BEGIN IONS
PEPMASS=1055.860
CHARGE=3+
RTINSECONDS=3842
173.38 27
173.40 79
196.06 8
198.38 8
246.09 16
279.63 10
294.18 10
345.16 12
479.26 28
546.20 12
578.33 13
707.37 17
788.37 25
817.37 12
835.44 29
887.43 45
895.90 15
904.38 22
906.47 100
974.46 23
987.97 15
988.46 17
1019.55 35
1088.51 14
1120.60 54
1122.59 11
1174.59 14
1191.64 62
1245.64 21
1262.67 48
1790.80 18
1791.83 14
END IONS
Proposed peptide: MNVSN(+0.98)GALVSSLASDDLDLAATLAQEVNAFK (0.90)
Modifications: deamidation on N5; Formula: C135H221N35O50S; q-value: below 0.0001; Source protein: 4-(Hydroxymethyl)benzenesulfonate dehydrogenase TsaD1 (tsaD1, A0A0D8FVS9); Protein's organism: Ferrimicrobium acidiphilum; Precursor neutral mass: 3164.558 Da; Residues the ladder does not order: M1-N2, S4-L8, S11-L12, A13-D18, N28-A29, F30-K31
Interpreted peaks: 294.18 is y2, 479.26 is y4, 578.33 is y5, 707.37 is y6, 835.44 is y7, 906.47 is y8, 1019.55 is y9, 1120.60 is y10, 1191.64 is y11, 1262.67 is y12, 246.09 is b2, 345.16 is b3, 788.37 is b8, 887.43 is b9, 974.46 is b10, 1174.59 is b12, 1790.80 is b18, 1245.64 is y12-NH3, 987.97 is y19-NH3++

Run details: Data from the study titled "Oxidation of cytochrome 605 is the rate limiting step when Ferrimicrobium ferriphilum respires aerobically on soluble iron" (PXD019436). organism=Ferrimicrobium acidiphilum DSM 19497. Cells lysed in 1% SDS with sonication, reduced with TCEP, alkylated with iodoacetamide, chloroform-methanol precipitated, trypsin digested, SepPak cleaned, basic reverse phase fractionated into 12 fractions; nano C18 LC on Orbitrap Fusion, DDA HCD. Sample conditions: run type: fraction series; strain: DSM 19497; material: cells; fraction: basic reverse phase fraction 12. enzyme=trypsin. Instrument: Orbitrap Fusion (fragmentation by HCD).